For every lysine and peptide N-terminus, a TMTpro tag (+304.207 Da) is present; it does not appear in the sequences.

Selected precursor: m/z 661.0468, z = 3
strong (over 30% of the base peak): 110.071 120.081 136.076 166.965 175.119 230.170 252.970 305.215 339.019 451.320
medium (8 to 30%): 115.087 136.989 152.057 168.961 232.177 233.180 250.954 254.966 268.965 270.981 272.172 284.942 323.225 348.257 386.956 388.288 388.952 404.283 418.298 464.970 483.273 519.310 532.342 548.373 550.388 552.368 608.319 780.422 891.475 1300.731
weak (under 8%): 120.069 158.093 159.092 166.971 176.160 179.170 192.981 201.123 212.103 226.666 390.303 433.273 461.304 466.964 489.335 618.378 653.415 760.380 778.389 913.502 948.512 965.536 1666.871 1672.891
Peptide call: IFREDYSITTK [high, 99%]
Mods: only the fixed ones; Theoretical neutral mass: 1980.1177 Da; Bonds covered: 6 of 10; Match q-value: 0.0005; From protein: Probable ATP-dependent RNA helicase DDX23 (DDX23, Q9BUQ8); Protein positions: 372-382; Protein's organism: Homo sapiens; Observed mass: 1980.119 Da; Stretches of unproven order: F2-D5, Y6-S7
Fragment assignments:
305.215: tag ion
120.081: Imm-F
451.320: y1
136.076: Imm-Y
418.298: b1
608.319: b7 2+
552.368: y2
483.273: b5 2+
390.303: a1
948.512: b5-NH3
965.536: b5
653.415: y3

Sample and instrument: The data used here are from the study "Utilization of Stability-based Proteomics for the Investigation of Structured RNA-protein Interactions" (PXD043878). The material is from Homo sapiens. Digestion of the proteins employed trypsin. Tandem mass spectra were obtained on Orbitrap Exploris 480 by means of HCD fragmentation.